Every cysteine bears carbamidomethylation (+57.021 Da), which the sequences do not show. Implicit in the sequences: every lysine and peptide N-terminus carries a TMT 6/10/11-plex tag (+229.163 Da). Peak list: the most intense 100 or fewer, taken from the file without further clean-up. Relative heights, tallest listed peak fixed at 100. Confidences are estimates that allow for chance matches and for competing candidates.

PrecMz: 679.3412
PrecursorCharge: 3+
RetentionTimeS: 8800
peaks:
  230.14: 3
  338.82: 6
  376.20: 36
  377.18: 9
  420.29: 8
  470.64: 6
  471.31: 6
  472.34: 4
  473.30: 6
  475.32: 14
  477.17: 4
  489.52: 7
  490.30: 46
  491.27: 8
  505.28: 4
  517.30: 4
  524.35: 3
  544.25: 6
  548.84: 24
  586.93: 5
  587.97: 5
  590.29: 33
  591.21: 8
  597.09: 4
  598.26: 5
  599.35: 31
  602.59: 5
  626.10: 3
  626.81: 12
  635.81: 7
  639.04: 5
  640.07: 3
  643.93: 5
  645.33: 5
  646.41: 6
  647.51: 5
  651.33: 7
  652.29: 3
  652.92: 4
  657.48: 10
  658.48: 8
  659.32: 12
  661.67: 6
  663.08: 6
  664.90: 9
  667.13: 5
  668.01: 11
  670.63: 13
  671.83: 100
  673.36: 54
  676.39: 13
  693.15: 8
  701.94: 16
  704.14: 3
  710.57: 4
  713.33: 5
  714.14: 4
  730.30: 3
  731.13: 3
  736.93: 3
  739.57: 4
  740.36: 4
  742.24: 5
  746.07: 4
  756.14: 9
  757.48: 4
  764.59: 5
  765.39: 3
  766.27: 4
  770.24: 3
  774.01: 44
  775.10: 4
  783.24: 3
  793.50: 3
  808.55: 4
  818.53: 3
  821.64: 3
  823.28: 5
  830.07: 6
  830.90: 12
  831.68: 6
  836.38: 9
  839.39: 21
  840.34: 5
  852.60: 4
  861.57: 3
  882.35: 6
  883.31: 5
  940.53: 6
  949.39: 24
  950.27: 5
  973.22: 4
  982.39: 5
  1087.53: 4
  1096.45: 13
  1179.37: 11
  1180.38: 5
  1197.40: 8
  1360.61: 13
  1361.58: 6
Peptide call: SMSDDALFTYWNK
Match confidence: 90%
Mods: only the fixed ones | Molecular formula: C87[13C]8H140N18[15N]2O27S | Monoisotopic mass: 2035.0127 Da | Precursor error: -5.3 ppm | Share of listed intensity explained: 58% | Cleavages seen: 7 of 12 | Organism: Homo sapiens | Observed mass: 2035.002 Da
Marked peaks:
| m/z | ion |
|---|---|
| 376.20 | y1+ |
| 490.30 | y2+ |
| 676.39 | y3+ |
| 839.39 | y4+ |
| 940.53 | y5+ |
| 1087.53 | y6+ |
| 544.25 | y6++ |
| 836.38 | b6+ |
| 949.39 | b7+ |
| 475.32 | b7++ |
| 1096.45 | b8+ |
| 548.84 | b8++ |
| 599.35 | b9++ |
| 1360.61 | b10+ |
| 774.01 | b11++ |
| 830.90 | b12++ |
| 473.30 | y2-NH3+ |
| 659.32 | y3-NH3+ |
| 590.29 | b9-H2O++ |
| 671.83 | b10-H2O++ |
| 673.36 | p-H2O+++ |
| 377.18 | y1+ isotope |
| 491.27 | y2+ isotope |
| 840.34 | y4+ isotope |
| 950.27 | b7+ isotope |
| 1361.58 | b10+ isotope |

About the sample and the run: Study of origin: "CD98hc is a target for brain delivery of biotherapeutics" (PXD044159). Sample: Homo sapiens. Enzymatic digestion was performed using trypsin. The peptide ions were fragmented by CID; the mass spectrometer was Orbitrap Fusion. Expect fragment mass errors of up to 0.5 m/z.